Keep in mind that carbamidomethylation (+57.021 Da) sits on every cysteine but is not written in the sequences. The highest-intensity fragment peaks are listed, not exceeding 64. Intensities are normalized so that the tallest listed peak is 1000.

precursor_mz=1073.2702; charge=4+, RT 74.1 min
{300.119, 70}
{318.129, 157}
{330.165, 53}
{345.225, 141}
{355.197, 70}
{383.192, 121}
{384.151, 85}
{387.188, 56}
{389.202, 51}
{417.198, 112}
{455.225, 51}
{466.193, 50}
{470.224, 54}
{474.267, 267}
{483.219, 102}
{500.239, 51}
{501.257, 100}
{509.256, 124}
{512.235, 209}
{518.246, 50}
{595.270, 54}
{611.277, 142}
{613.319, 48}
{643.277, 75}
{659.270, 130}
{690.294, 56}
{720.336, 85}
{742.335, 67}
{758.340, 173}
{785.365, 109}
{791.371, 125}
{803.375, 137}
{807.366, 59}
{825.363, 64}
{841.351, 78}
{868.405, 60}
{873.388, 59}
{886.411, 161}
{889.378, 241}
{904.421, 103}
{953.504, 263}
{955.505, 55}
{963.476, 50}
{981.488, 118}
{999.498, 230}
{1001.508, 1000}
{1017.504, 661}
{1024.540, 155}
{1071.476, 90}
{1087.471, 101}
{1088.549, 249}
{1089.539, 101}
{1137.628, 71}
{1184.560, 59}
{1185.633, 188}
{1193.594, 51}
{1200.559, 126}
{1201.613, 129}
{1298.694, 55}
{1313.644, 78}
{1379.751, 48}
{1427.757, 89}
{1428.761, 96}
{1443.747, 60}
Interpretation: TTDVTGDITLPEGVEM(ox)VM(ox)PGDNVQMTVELIAPIAMDEGLR
Conf.: 0.30
Also possible: TTDVTGDITLPEGVEM(ox)VMPGDNVQM(ox)TVELIAPIAMDEGLR (confidence 0.30); TTDVTGDITLPEGVEMVM(ox)PGDNVQM(ox)TVELIAPIAMDEGLR (confidence 0.30)
Localization is not certain.
Protein match: Elongation factor Tu (tuf, B6ENS0)
Taxon: Aliivibrio salmonicida
Neutral mass: 4289.052 Da
Fragment assignments, taking the likeliest candidate: 300.119 [b3-H2O] | 318.129 [b3] | 330.165 [int. DIT] | 345.225 [y3] | 383.192 [int. PEGV] | 384.151 [int. PGDN] | 387.188 [y7-H2O^2] | 389.202 [a4] | 417.198 [b4] | 474.267 [y4] | 483.219 [int. PGDNV] | 500.239 [b5-H2O] | 501.257 [y9^2] | 512.235 [int. PEGVE] | 518.246 [b5] | 611.277 [int. PGDNVQ] | 659.270 [int. PEGVEM(ox)] | 690.294 [b7] | 720.336 [y6] | 785.365 [b8-H2O] | 791.371 [y7] | 803.375 [b8] | 886.411 [b9-H2O] | 904.421 [b9] | 999.498 [b10-H2O] | 1001.508 [y9] | 1017.504 [b10] | 1185.633 [y11] | 1427.757 [y13] | 1428.761 [y13 iso1]

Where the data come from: The material is from Aliivibrio salmonicida LFI1238. Conditions of this sample: strain: LFI1238; medium: minimal medium with 1% beta-chitin as sole carbon source; time: mid-exponential phase. The proteins had been digested by trypsin. Fragment spectra were generated by HCD and measured on Q Exactive.